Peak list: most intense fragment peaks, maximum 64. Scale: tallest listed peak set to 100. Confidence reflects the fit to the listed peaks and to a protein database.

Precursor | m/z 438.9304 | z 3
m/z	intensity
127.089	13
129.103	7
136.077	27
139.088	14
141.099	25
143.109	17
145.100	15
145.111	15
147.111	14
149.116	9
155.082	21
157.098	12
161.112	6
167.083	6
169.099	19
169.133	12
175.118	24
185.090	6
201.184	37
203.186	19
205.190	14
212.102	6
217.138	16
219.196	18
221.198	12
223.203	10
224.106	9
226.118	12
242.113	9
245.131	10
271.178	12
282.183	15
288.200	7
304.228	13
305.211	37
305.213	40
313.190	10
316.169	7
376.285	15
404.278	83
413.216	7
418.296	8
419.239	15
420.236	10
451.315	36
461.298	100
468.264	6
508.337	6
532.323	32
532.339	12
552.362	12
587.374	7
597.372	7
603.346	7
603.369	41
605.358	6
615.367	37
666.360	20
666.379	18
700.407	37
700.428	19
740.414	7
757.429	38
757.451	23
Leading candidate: (itraq8)-VGPGPALMLR (confidence 99%)
Modifications: an iTRAQ 8-plex tag on the N-terminus
Molecular formula: C52[13C]7H103N16[15N]O14S
Calculated mass: 1313.7796 Da
Matched intensity: 45%
Bonds covered: 9 of 9
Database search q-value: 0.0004
Taxon: Felis catus
Measured neutral mass: 1313.769 Da
Order not fixed by the main ion series: none
Labelled peaks: 461.30: b2, 404.28: b1, 603.37: y5, 757.43: y7, 700.41: y6, 305.21: intact tag, 615.37: b4, 532.32: y4, 175.12: y1, 419.24: y3, 376.29: a1, 271.18: y2-17, 226.12: int GPA, 413.22: int PALM, 740.41: y7-17, 288.20: y2, 597.37: b4-18, 316.17: int ALM, 587.37: a4, 212.10: int GPG

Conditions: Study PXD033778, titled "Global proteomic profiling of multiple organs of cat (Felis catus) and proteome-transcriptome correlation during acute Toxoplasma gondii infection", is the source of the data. Sample source (organism): Felis catus. Digestion: trypsin. Spectra from TripleTOF 5600.